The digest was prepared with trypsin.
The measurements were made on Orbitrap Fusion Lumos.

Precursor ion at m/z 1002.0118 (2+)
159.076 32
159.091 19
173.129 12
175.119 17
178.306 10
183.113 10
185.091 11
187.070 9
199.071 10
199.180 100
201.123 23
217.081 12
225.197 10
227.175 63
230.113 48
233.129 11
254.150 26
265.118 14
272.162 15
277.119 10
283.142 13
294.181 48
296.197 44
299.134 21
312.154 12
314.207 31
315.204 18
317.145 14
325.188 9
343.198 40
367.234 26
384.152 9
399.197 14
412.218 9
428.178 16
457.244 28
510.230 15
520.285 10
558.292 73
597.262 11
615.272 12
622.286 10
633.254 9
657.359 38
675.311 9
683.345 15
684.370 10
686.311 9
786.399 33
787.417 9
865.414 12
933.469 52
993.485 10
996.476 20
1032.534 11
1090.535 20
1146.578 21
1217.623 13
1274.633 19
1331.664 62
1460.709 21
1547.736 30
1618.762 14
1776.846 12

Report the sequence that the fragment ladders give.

The precursor appears at m/z 1002.0118 with charge 2+; its neutral mass is 2002.009 Da.

We read the y series from the C-terminus, starting from water plus a proton (19.018):
y2 294.181: +275.163 = a mass that would fit F + K
y3 457.244: +163.063 = Y
y4 558.292: +101.048 = T
y5 657.359: +99.067 = V
y7 933.469: +276.110 = a mass that would fit E + F
y8 1032.534: +99.065 = V
y9 1146.578: +114.044 = N
y ion 1274.633: +128.055 = a mass that would fit Q, or A + G
y ion 1331.664: +57.031 = G
y ion 1460.709: +129.045 = E
y ion 1547.736: +87.027 = S
y ion 1618.762: +71.026 = A
y ion 1776.846: +158.084 = a mass that would fit A + S, or G + T
Mass difference, last y ion to MH+: 226.17 = perhaps L/I + L/I

From the N-terminus, the b series, with one proton (1.007) as its origin:
b2 227.175: +226.168 = perhaps L/I + L/I
b3 314.207: +87.032 = S
b ion 786.399: +472.192 = a gap of unknown composition
b ion 1217.623: +431.224 = a gap of unknown composition

b 314.207 plus y 1618.762 differs from the neutral mass plus two protons by 71.05 = A
b 786.399 plus y 1274.633 differs from the neutral mass plus two protons by 57.01 = G
b 786.399 plus y 1146.578 differs from the neutral mass plus two protons by 71.05 = A
b 1217.623 plus y 933.469 differs from the neutral mass plus two protons by 147.07 = F
b 1217.623 plus y 657.359 differs from the neutral mass plus two protons by 129.04 = E

Putting the steps together: [gap 226.168]SAASEGGANVFEVTY[gap 275.163]. This is not a full sequence.

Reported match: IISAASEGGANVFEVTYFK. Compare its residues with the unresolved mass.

226.168 = II (calculated 226.168)
275.163 = FK (calculated 275.163)
Peptide mass: 2002.005 Da (calculated).

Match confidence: 99%
Interpreted peaks:
294.181: y2
457.244: y3
558.292: y4
657.359: y5
933.469: y7
1032.534: y8
1146.578: y9
1274.633: y11
1331.664: y12
1460.709: y13
1547.736: y14
1618.762: y15
1776.846: y17
227.175: b2
314.207: b3
786.399: b9
1217.623: b13
296.197: b3-H2O
367.234: b4-H2O
199.180: a2
993.485: parent-NH3^2+
159.076: internal-SA
173.129: internal-IS-CO
183.113: internal-IS-H2O
187.070: internal-EG
199.071: internal-SE-H2O
201.123: internal-IS
217.081: internal-SE
230.113: internal-SAA
254.150: internal-ISA-H2O
265.118: internal-TY
272.162: internal-ISA
277.119: internal-FE
317.145: internal-SAAS
343.198: internal-ISAA